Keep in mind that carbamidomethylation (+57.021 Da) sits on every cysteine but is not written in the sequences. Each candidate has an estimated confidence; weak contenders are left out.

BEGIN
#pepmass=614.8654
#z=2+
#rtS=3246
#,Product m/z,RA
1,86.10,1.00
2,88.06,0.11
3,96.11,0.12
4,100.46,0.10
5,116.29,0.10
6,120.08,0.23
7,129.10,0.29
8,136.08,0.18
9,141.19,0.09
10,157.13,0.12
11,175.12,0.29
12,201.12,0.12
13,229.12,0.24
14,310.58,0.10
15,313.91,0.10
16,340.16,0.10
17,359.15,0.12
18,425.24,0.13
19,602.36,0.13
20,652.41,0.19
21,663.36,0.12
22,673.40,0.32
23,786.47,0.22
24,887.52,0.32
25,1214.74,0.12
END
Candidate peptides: {"IDITIADALKR": 0.99}
Elemental formula: C54H97N15O17 | Theoretical neutral mass: 1227.7187 Da | Precursor error: -2.0 ppm | Bonds covered: 6 of 10
What each peak is: imm L/I = 86.10; y1 = 175.12; a2 = 201.12; b2 = 229.12; b4-H2O = 425.24; y5 = 602.36; y6 = 673.40; y7 = 786.47; y8 = 887.52

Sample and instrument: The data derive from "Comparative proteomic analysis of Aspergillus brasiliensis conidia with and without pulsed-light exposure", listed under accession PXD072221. Derived from Aspergillus brasiliensis CBS 101740. Shotgun proteomics compared Aspergillus brasiliensis conidia exposed to a high-fluence pulsed-light treatment (xenon lamp) with untreated conidia, to assess molecular alterations such as oxidative damage. Four biological replicates per condition, label-free. Proteins briefly migrated in SDS-PAGE, excised as a single band, cysteines alkylated, trypsin digested; label-free LC-MS/MS on a Q Exactive HF. Sample conditions: strain: CBS 101740; material: conidia; treatment: untreated control; dose: 0 J/cm2. Cleavage enzyme: trypsin. For these measurements the instrument was Q Exactive HF.